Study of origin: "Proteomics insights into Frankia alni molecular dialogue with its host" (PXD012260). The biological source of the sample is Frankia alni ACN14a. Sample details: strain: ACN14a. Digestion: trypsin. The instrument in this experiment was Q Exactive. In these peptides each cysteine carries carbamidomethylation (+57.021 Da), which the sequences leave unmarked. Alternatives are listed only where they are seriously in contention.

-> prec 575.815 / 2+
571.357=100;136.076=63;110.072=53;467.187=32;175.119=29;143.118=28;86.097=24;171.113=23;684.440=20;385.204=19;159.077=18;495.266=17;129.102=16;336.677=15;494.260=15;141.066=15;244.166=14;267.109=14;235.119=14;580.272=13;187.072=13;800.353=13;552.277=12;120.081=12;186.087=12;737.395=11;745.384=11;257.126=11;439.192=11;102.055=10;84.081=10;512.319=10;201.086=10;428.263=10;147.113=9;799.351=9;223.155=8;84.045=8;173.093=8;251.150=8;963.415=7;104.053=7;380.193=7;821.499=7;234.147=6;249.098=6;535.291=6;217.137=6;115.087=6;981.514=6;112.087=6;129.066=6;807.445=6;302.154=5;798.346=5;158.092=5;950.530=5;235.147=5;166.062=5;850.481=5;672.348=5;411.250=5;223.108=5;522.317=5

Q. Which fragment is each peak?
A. 571.357 y5, 110.072 H immonium, 467.187 b4, 175.119 y1, 86.097 L/I immonium, 684.440 y6, 580.272 b5, 552.277 a5, 439.192 a4, 102.055 E immonium, 201.086 b2, 84.045 E-H2O immonium, 173.093 a2, 380.193 internal EHI, 821.499 y7, 112.087 R-NH3 immonium, 158.092 y1-NH3, 950.530 y8, 411.250 y7²⁺

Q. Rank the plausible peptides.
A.
1. AEEHIPVSLR (prob. 99%)
Probable second peptide in the scan: AVMIGDVYRK/2 at m/z 576.32, with 147.113 y1, 171.113 b2, 302.154 b3, 737.395 y6, 850.481 y7, 981.514 y8